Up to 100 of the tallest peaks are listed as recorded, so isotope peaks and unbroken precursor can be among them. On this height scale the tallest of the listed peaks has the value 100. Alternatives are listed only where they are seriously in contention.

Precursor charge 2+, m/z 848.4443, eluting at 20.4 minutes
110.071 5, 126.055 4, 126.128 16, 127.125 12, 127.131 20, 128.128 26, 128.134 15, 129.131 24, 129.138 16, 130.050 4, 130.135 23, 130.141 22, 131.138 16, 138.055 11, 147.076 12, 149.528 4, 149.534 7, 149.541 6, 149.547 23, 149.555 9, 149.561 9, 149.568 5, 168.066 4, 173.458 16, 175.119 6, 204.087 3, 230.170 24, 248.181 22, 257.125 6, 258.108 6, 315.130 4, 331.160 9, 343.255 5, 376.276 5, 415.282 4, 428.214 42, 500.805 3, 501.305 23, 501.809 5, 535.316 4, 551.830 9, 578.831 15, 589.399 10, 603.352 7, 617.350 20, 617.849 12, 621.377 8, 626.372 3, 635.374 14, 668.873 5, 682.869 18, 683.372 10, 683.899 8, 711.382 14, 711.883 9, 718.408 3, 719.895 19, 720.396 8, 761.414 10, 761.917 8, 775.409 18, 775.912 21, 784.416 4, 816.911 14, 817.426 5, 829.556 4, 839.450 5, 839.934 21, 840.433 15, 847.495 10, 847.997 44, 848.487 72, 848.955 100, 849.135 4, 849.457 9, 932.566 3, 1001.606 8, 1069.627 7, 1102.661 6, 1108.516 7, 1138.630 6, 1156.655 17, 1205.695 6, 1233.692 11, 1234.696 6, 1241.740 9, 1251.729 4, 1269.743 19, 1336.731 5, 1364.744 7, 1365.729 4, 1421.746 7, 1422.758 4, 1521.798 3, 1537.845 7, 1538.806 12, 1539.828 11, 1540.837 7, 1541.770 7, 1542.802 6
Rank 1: [TMT6plex]-LK[TMT6plex]EGDTMMGQQ
Estimated probability: 99%
Close rivals: none close
Mods: a TMT 6/10/11-plex tag on the N-terminus and a TMT 6/10/11-plex tag on K2; Theoretical neutral mass: 1694.8737 Da; Error: +0.2 ppm; Intensity explained: 41%; Cleavages seen: 8 of 10; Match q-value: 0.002; Protein: Prostaglandin reductase 1 (PTGR1, Q14914); Order taken from the database: K2-E3, G4-D5
Peak annotations:
* 126.128 = reporter ion
* 127.125 = reporter ion
* 127.131 = reporter ion
* 128.128 = reporter ion
* 128.134 = reporter ion
* 129.131 = reporter ion
* 129.138 = reporter ion
* 130.135 = reporter ion
* 130.141 = reporter ion
* 131.138 = reporter ion
* 147.076 = y1
* 230.170 = tag ion
* 257.125 = y2-H2O
* 258.108 = y2-NH3
* 315.130 = y3-NH3
* 343.255 = b1
* 501.305 = b5++
* 501.809 = b5++ M+1
* 551.830 = b6++
* 617.350 = b7++
* 617.849 = b7++ M+1
* 682.869 = b8++
* 683.372 = b8++ M+1
* 711.382 = b9++
* 711.883 = b9++ M+1
* 775.409 = b10++
* 775.912 = b10++ M+1
* 829.556 = b3
* 839.934 = prec-NH3++
* 840.433 = prec-NH3++ M+1
* 1001.606 = b5
* 1102.661 = b6
* 1205.695 = a7
* 1233.692 = b7
* 1234.696 = b7 M+1
* 1336.731 = a8
* 1364.744 = b8
* 1421.746 = b9
* 1422.758 = b9 M+1

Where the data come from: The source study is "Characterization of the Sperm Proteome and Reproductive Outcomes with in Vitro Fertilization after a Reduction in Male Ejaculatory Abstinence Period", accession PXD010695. Material from Homo sapiens was analysed. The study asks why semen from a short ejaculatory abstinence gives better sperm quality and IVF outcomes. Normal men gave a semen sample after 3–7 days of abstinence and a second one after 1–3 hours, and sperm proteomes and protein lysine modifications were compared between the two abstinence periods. Experimental condition: material: sperm from semen; clinical group: normal. Digestion was done with trypsin. Fragment spectra were generated by HCD and measured on Orbitrap Fusion.